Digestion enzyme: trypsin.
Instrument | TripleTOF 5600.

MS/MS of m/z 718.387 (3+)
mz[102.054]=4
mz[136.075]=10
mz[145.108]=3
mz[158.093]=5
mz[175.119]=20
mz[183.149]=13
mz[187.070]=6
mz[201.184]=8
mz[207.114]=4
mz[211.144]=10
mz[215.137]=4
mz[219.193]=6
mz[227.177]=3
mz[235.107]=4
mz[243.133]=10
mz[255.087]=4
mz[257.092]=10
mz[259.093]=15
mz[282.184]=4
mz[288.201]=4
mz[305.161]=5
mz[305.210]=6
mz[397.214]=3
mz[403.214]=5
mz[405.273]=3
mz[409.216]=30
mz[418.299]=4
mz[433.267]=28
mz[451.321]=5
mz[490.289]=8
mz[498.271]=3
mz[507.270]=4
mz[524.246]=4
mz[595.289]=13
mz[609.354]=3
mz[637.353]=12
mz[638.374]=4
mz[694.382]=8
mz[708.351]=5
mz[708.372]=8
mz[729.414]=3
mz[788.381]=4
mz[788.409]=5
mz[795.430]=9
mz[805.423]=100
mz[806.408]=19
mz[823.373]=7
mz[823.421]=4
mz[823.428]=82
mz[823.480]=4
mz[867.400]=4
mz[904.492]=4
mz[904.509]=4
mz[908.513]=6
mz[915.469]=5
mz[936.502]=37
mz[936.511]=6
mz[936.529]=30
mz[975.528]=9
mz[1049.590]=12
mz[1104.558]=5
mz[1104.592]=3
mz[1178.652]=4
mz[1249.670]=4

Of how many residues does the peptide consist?
Length: 17 residues.

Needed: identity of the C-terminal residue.
Residue: arginine (R).

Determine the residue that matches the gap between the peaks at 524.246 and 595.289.
Observed difference: 71.043. Matching residue: alanine (A). Residue mass: 71.037.

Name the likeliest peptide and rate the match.
#1 (itraq8)-QGFGELLEAVPLADSFR (confidence 99%)

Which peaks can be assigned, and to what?
175.119,y1 +R
409.216,y3 +SF
524.246,y4 +D
595.289,y5 +A
708.372,y6 +L
805.423,y7 +P
403.214,y7^2
904.492,y8 +V
975.528,y9 +A
1104.558,y10 +E
433.267,b1 +(itraq8)-Q
490.289,b2 +G
637.353,b3 +F
694.382,b4 +G
823.428,b5 +E
936.511,b6 +L
1049.590,b7 +L
1178.652,b8 +E
1249.670,b9 +A
158.093,y1-NH3
305.161,y2-NH3
788.381,y7-NH3
806.408,b5-NH3
405.273,a1
795.430,a5
908.513,a6
183.149,internal PL-CO
187.070,internal GE
207.114,internal SF-CO
211.144,internal PL
215.137,internal EL-CO
227.177,internal LL
235.107,internal SF
243.133,internal EL
282.184,internal PLA
102.054,imm E
305.210,cleaved tag

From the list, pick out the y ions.
y1, y3, y4, y5, y6, y7, y8, y9 and y10.